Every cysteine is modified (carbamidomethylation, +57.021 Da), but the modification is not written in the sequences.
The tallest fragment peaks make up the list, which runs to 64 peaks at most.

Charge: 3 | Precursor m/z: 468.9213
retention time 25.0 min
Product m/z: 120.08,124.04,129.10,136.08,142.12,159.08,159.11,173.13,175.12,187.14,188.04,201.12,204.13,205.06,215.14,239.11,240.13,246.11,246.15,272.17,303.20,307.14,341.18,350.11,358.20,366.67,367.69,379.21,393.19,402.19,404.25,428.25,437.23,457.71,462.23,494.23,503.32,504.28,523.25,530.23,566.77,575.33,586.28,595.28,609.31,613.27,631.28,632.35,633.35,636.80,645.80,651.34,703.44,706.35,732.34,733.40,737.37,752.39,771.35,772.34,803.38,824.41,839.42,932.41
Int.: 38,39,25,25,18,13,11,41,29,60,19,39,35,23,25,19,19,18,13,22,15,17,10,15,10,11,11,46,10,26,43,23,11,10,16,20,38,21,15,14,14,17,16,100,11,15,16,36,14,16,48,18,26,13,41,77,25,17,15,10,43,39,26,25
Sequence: THYQTASLVTVGK [0.99]
Mods: none
Chemical formula: C62H101N17O20
Precursor mass error: +0.8 ppm
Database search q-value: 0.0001
Protein match: Adenylosuccinate lyase (adsl-1, Q21774)
Protein's organism: Caenorhabditis elegans
Neutral mass: 1403.742 Da
Residues the ladder does not order: T1-H2, Y3-Q4, S7-L8, G12-K13
Fragment matches:
- 204.13: y2
- 303.20: y3
- 404.25: y4
- 503.32: y5
- 703.44: y7
- 239.11: b2
- 530.23: b4
- 631.28: b5
- 129.10: y1-18
- 613.27: b5-18
- 307.14: b5-18(2+)
- 771.35: b7-18
- 772.34: b7-17
- 136.08: Y immonium

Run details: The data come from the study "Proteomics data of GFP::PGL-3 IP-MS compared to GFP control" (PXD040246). Sampled organism(s): Caenorhabditis elegans. Sample details: material: embryos; treatment: heat stress (26 °C); extract: GFP-Trap immunoprecipitation. Digestion enzyme: trypsin. Spectra were recorded on Orbitrap Exploris 480 using HCD fragmentation.